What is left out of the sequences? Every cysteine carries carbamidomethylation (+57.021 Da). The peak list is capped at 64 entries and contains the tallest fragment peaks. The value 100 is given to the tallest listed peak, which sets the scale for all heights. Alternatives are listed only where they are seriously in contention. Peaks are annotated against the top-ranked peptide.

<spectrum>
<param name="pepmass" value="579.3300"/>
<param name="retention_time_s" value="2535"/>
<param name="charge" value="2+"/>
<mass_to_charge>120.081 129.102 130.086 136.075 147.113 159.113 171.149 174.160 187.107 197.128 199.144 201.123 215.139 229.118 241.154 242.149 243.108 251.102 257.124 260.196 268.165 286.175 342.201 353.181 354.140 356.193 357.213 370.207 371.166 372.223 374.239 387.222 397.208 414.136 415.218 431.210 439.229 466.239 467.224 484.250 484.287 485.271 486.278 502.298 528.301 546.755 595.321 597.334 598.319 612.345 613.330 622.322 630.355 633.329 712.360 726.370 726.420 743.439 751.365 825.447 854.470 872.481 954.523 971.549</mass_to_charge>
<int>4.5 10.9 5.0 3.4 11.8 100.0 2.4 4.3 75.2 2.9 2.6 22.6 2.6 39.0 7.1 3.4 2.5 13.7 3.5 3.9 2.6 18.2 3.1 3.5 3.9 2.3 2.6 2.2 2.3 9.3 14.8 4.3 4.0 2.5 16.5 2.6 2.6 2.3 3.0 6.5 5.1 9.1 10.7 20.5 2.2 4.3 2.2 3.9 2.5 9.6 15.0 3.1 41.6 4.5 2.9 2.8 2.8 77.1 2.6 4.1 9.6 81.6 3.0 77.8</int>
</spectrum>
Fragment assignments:
- y1, 147.113
- y2, 260.196
- y3, 374.239
- y4, 502.298
- y5, 630.355
- y6, 743.439
- y6²⁺, 372.223
- y7, 872.481
- y8, 971.549
- y8²⁺, 486.278
- b2, 187.107
- b3, 286.175
- b4, 415.218
- b5, 528.301
- y1-H2O, 129.102
- y1-NH3, 130.086
- y3-NH3, 357.213
- y4-H2O, 484.287
- y4-NH3, 485.271
- y5-NH3, 613.330
- y6-NH3, 726.420
- y7-H2O, 854.470
- y8-NH3, 954.523
- b3-H2O, 268.165
- b4-H2O, 397.208
- a2, 159.113
- a4, 387.222
- VV-CO internal, 171.149
- VV internal, 199.144
- VE-CO internal, 201.123
- VE internal, 229.118
- IQ internal, 242.149
- QN internal, 243.108
- QQ internal, 257.124
- VEI internal, 342.201
- QNI internal, 356.193
- IQQ internal, 370.207
- QQN internal, 371.166
- IQQN internal, 484.250
Plausible peptides: {"SVVEIQQNIK": "99%"}
Formula: C50H88N14O17
Precursor error: +0.2 ppm
Explained intensity: 88%
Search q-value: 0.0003
Protein: Superoxide dismutase (SOD3, A0A1D8PQH5)
Taxon: Candida albicans
Residues whose order the peaks leave open: S1-V2

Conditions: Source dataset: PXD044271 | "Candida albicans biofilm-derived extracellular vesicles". The sample comes from Candida albicans. Conditions of this sample: strain: SC5314; material: biofilm-derived extracellular vesicles; medium: RPMI 1640 with HEPES; time: 48 h biofilm growth. The protease used was trypsin. Instrument used: Q Exactive HF.